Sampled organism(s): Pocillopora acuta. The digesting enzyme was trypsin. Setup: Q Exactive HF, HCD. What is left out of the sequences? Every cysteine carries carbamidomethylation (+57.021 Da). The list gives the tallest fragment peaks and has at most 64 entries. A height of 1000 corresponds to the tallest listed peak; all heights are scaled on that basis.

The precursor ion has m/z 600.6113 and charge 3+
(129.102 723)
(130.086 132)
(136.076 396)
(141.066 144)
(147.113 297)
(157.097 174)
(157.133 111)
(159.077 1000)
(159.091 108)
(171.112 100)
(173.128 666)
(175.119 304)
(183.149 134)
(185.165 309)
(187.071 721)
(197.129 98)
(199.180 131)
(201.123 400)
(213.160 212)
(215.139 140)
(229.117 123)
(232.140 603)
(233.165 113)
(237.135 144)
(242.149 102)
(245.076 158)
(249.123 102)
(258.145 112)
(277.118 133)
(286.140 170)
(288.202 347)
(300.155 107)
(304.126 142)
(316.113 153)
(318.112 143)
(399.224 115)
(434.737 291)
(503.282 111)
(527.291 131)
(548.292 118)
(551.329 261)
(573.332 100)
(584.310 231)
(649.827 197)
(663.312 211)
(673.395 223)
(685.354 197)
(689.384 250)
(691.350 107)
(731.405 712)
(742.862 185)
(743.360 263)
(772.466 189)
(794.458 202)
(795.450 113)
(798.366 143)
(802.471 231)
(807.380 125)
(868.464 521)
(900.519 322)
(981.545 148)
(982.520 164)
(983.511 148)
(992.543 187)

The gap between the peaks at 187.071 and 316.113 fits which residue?
The match is glutamate (E): gap 129.042, residue mass 129.043.

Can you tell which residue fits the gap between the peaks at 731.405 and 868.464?
The peaks are 137.059 apart, matching histidine (H) with residue mass 137.059.

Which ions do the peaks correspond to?
175.12 [y1 +R]; 232.14 [y2 +G]; 573.33 [y5 +IID]; 731.41 [y7 +GT]; 868.46 [y8 +H]; 434.74 [y8++]; 981.55 [y9 +L]; 584.31 [y11++ +DA]; 649.83 [y12++ +M]; 685.35 [y13++ +A]; 742.86 [y14++ +D]; 807.38 [y15++ +E]; 187.07 [b2 +DA]; 316.11 [b3 +E]; 159.08 [a2]; 286.14 [int. IDG]; 300.16 [int. DAL]; 318.11 [int. DAM]; 399.22 [int. IIDG]; 743.36 [y14++ iso1]

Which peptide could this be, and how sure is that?
DAEDAMDALHGTIIDGR 0.99

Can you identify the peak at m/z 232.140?
The ion y2 gives the peak at m/z 232.140; it corresponds to the last 2 residues (GR), charge 1+.